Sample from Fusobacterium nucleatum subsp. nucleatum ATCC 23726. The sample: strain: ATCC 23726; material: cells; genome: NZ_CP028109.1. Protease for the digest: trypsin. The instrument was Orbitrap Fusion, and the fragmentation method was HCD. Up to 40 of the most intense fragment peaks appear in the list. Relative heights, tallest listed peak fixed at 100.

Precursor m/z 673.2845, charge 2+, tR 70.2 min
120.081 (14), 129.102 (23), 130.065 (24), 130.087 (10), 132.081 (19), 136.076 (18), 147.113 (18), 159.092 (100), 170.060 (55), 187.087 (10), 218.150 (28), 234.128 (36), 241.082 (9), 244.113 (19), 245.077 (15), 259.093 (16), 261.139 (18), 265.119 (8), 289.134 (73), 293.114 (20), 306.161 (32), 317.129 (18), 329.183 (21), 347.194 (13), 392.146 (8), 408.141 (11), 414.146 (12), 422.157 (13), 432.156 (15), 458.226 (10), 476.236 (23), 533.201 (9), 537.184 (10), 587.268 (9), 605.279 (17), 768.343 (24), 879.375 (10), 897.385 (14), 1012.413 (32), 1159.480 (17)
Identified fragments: imm. W at 159.09 | y8+ at 1012.41 | a2+ at 306.16 | y2+ at 218.15 | y6+ at 768.34 | y1-H2O+ at 129.10 | y4+ at 476.24 | y3-H2O+ at 329.18 | internal-EY at 293.11 | imm. Y at 136.08 | y1+ at 147.11 | y9+ at 1159.48 | y5+ at 605.28 | internal-EE at 259.09 | internal-DE at 245.08 | y7+ at 897.39 | imm. F at 120.08 | internal-EYE at 422.16 | y3+ at 347.19 | internal-DEY at 408.14 | y4-H2O+ at 458.23 | y1-NH3+ at 130.09 | internal-DEYE at 537.18 | y7-H2O+ at 879.38 | y5-H2O+ at 587.27 | internal-EE-H2O at 241.08 | internal-FDE at 392.15 | internal-EY-CO at 265.12
Likeliest peptide: WFDEYEEEAK
Reliability: 0.99
Elemental formula: C62H80N12O22; Intensity explained: 64%; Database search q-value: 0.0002; Precursor neutral mass: 1344.554 Da; Order not fixed by the main ion series: none